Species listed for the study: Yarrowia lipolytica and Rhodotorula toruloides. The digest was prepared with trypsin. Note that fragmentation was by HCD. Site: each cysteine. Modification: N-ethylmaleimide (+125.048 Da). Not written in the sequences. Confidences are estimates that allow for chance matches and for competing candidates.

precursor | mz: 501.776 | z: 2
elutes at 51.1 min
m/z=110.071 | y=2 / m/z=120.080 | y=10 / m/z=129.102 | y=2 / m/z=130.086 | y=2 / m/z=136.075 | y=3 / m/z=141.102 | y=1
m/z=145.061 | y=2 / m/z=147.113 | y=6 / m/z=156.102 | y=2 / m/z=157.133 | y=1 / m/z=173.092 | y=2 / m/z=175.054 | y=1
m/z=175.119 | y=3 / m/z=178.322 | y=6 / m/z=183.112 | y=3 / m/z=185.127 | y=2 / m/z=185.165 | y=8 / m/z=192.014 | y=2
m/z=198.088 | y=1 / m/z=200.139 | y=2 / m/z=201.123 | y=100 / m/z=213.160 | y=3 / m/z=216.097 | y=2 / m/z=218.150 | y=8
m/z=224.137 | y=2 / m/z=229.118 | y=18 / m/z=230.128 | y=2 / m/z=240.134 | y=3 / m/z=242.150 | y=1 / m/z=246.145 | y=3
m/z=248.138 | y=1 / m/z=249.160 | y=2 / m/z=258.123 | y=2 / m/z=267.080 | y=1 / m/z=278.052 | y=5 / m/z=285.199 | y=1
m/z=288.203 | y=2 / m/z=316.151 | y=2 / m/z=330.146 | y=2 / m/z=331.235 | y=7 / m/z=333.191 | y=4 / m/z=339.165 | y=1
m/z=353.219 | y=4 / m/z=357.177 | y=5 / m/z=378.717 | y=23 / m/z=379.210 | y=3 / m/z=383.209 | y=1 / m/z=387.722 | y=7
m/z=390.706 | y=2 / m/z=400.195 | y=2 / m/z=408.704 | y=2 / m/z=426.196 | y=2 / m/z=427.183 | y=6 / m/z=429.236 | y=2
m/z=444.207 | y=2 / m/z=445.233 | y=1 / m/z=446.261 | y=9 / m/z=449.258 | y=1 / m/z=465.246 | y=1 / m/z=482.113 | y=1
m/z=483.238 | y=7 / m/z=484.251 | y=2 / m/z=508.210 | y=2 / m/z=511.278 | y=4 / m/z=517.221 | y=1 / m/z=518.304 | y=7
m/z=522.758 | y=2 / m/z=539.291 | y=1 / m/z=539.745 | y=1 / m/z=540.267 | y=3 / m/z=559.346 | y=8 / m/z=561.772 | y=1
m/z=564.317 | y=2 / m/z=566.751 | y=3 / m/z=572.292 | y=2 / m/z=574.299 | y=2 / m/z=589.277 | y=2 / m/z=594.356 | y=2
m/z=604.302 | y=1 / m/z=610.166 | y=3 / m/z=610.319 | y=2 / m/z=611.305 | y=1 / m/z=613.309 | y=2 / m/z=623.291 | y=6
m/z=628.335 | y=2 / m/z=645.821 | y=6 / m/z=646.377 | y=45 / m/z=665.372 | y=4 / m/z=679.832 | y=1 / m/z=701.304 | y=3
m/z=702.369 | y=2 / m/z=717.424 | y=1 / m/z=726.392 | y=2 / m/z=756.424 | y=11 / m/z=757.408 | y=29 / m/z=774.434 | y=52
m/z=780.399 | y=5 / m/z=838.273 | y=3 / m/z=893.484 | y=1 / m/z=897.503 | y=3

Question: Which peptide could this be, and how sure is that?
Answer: DIQSLDLAK
Probability: 99%

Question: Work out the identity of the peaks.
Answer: y1-H2O (129.102) | y1-NH3 (130.086) | y1 (147.113) | int LA-CO (157.133) | int LA (185.127) | int QS-H2O (198.088) | y2-H2O (200.139) | a2 (201.123) | int QS (216.097) | y2 (218.150) | b2 (229.118) | int IQ (242.150) | int SLD (316.151) | y3 (331.235) | b3-H2O (339.165) | b3 (357.177) | y7-H2O++ (378.717) | y7-NH3++ (379.210) | y7++ (387.722) | b4-H2O (426.196) | b4-NH3 (427.183) | y4-NH3 (429.236) | b4 (444.207) | y4 (446.261) | b5-NH3 (540.267) | y5 (559.346) | y6 (646.377) | y7-H2O (756.424) | y7-NH3 (757.408) | y7 (774.434)

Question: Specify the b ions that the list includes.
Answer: b2, b3 and b4.

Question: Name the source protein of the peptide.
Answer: GARP complex subunit Vps53 (Rt10032_c04g1831, A0A511KEG6, Rhodotorula toruloides), residues 150 to 158; the same sequence is also encoded elsewhere (other genes: 1).

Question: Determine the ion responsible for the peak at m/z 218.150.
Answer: m/z 218.150, ion y2, the last 2 residues (AK), charge 1+.

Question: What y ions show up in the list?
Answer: y1, y2, y3, y4, y5, y6 and y7.